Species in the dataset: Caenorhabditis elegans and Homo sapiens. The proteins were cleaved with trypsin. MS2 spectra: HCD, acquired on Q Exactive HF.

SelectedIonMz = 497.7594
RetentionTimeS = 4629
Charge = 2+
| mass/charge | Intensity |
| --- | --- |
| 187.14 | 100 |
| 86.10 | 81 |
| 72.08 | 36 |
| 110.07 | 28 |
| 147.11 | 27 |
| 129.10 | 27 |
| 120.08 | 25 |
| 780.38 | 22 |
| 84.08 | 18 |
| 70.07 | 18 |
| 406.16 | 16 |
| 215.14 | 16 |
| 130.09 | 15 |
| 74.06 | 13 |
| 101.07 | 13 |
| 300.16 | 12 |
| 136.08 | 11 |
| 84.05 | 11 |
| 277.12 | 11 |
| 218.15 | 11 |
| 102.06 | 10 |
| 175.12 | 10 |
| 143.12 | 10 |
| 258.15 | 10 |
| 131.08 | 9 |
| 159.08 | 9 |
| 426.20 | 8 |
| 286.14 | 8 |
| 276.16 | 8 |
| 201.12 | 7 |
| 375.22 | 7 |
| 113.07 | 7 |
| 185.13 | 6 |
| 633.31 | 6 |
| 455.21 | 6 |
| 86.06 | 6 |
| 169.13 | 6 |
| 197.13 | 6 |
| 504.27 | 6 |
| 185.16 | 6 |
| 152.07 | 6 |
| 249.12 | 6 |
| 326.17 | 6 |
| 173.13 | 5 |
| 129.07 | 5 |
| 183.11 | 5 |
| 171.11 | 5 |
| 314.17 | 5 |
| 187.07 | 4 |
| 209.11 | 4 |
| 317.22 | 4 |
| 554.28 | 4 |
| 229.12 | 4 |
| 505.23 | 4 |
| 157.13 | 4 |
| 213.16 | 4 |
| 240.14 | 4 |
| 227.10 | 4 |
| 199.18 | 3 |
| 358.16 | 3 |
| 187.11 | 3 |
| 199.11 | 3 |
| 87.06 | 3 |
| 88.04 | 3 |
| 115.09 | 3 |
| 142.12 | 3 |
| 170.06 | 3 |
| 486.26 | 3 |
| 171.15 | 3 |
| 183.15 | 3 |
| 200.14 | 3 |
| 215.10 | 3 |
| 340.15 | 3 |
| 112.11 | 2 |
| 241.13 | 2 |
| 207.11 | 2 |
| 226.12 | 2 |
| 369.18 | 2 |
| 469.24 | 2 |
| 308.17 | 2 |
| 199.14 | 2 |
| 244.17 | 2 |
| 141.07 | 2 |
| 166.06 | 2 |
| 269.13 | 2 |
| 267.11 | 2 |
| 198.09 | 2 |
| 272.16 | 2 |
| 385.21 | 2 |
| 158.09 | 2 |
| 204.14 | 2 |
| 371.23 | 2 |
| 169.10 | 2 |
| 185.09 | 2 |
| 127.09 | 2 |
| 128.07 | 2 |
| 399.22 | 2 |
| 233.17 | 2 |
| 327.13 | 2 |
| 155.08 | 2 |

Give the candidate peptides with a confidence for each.
TLFEEVEK (prob. 99%)

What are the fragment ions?
immonium V (72.08), a_1 (74.06), immonium E-H2O (84.05), immonium K-NH3 (84.08), immonium L/I (86.10), immonium E (102.06), immonium F (120.08), y_1-H2O (129.10), y_1-NH3 (130.09), y_1 (147.11), a_2 (187.14), b_2-H2O (197.13), internal-EV-CO (201.12), b_2 (215.14), internal-EV (229.12), internal-FE-CO (249.12), y_2-H2O (258.15), y_2 (276.16), internal-FE (277.12), internal-EEV-H2O (340.15), internal-EEV (358.16), y_3 (375.22), internal-FEE (406.16), y_4-H2O (486.26), y_4 (504.27), internal-FEEV (505.23), y_5 (633.31), y_6 (780.38)

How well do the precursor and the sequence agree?
Calc. m/z 497.7582, error +2.4 ppm.